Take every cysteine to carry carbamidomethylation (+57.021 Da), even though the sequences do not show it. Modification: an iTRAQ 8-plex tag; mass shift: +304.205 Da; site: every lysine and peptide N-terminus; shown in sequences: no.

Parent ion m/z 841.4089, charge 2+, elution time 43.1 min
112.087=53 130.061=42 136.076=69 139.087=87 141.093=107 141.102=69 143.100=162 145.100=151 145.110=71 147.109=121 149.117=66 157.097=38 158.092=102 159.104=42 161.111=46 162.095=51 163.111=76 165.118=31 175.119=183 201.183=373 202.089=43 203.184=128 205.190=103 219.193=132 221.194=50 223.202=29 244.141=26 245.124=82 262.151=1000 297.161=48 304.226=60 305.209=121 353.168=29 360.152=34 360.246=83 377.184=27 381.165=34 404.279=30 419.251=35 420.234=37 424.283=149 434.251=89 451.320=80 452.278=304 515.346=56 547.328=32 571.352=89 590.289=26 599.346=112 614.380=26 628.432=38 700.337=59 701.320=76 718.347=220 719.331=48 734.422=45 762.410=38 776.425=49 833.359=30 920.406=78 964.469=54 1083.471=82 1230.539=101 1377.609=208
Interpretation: FFYSDQNVDSR
ID confidence: very high, 99%
Competing matches: none close
Chemical formula: C68[13C]7H108N19[15N]O24 | Calculated mass: 1680.8051 Da | Error: -1.1 ppm | Bonds covered: 7 of 10 | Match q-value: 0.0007 | Precursor neutral mass: 1680.803 Da
Explained peaks: 112.09 immonium R-NH3; 136.08 immonium Y; 158.09 y1-NH3; 175.12 y1; 244.14 y2-H2O; 245.12 y2-NH3; 262.15 y2; 360.15 y3-NH3; 424.28 a1; 452.28 b1; 571.35 a2; 590.29 y5; 599.35 b2; 700.34 y6-H2O; 701.32 y6-NH3; 718.35 y6; 734.42 a3; 762.41 b3; 920.41 y8; 964.47 b5; 1083.47 y9; 1230.54 y10

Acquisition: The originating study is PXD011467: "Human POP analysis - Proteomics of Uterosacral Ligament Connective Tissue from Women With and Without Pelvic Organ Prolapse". The sample originates from Homo sapiens. The sample: material: uterosacral ligament connective tissue. Proteolysis: trypsin. MS/MS acquired on Q Exactive.